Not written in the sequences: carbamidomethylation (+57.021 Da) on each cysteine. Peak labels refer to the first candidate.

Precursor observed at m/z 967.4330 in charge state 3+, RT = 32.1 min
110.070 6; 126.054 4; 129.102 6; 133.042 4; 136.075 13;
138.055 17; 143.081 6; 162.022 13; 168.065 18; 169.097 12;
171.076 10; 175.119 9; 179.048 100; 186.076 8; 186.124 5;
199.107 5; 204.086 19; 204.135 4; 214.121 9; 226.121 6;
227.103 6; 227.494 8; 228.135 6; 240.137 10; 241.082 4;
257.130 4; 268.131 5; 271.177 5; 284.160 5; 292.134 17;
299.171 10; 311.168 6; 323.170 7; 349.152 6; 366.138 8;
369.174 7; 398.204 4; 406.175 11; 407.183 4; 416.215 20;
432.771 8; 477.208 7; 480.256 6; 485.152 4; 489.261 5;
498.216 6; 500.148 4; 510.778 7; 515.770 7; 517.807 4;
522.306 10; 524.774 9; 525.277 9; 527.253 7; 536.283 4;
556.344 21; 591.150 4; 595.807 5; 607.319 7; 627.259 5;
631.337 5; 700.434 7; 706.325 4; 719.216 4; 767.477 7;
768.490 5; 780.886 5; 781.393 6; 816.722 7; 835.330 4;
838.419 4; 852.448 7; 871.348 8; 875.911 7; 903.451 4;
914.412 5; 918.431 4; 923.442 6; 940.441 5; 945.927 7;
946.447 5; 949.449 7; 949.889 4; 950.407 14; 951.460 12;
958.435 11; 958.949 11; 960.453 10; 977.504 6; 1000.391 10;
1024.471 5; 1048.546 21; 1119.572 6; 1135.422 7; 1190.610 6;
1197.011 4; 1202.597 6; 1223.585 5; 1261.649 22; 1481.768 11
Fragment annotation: y1 +C (179.048), y2 +L (292.134), y3 +G (349.152), y4 +G (406.175), y5 +A (477.208), b2 +AA (143.081), b3 +A (214.121), b4 +P (311.168), b6 +PQ (536.283), b7 +A (607.319), b12 (1119.572), b13 +A (1190.610), b13++ (595.807), b14 +A (1261.649), b14++ (631.337), a3 (186.124), int. GGL (228.135), int. AGGL (299.171), int. PPQ (323.170), int. PAAE (369.174), int. PAAEE (498.216), int. PPQAK (522.306), int. PAAEEE (627.259), imm(C(cam)) (133.042), imm(Y) (136.075)
Interpretation: AAAPPQAKPEGTAAPAAEEEEDEYAGGLC [0.90]
Elemental formula: C122H186N32O48S
Precursor error: -1.6 ppm
Bond coverage: 13 of 28
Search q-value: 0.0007
Protein match: Gamma-soluble NSF attachment protein (NAPG, P81127)
Residues: 284-312
Observed mass: 2899.277 Da
Order taken from the database: P5-Q6, K8-T12, P15-Y24

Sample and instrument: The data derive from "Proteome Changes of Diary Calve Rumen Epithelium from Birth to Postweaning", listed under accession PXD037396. Biological source: Bos taurus. Sample details: strain: Holstein; material: rumen epithelium. Proteins were proteolysed with trypsin. Instrument and fragmentation method: Q Exactive HF, HCD.